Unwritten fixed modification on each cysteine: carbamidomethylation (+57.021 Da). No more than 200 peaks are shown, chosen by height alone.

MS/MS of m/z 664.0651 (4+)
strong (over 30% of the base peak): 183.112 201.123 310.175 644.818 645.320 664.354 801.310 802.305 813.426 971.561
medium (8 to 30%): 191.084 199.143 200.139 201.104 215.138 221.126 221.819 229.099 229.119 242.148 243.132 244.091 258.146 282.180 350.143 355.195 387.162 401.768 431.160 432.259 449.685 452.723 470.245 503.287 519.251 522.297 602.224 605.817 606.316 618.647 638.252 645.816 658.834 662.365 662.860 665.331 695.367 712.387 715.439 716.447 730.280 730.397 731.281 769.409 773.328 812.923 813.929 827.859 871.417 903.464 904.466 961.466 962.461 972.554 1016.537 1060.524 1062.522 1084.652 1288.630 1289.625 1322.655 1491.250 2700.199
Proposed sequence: YADHDAGAPMSDVLGHIHAASQVYK [very high]
Mods: none
Mass error: -2.9 ppm
Matched intensity: 31%
Protein match: DUF262 domain-containing protein (NITMOv2_3340, A0A0K2GFJ8)
Taxon: Nitrospira moscoviensis
Neutral mass: 2652.231 Da
Order not shown by the fragments: Y1-D5, A6-G7, D12-V13, G15-H16, H18-A19, A20-V23, Y24-K25
Fragment assignments: 801.310 b_8+; 310.175 y_2+; 813.426 y_15++ isotope; 730.280 b_7+; 903.464 y_8+; 605.817 y_11++; 812.923 y_15++; 769.409 y_14++; 662.365 y_12++; 813.929 y_15++ 2nd isotope; 1016.537 y_9+; 731.281 b_7+ isotope; 606.316 y_11++ isotope; 695.367 y_6+; 662.860 y_12++ isotope; 602.224 b_5+; 244.091 internal DAG; 904.466 y_8+ isotope; 449.685 b_9++; 431.160 internal PMSD

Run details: This sample is of Nitrospira moscoviensis origin. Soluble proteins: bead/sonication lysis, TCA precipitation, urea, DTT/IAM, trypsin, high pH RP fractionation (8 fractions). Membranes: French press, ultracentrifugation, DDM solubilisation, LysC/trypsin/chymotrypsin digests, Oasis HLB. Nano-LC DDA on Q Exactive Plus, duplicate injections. Conditions of this sample: run type: fraction series; strain: M-1; genome: NZ_CP011801.1; material: cells; medium: NOB mineral salts medium with nitrite; setting: membrane bioreactor, steady state; extract: soluble protein fraction, high pH reversed-phase fractionated; fraction: high pH fraction 6. Proteolysis: trypsin.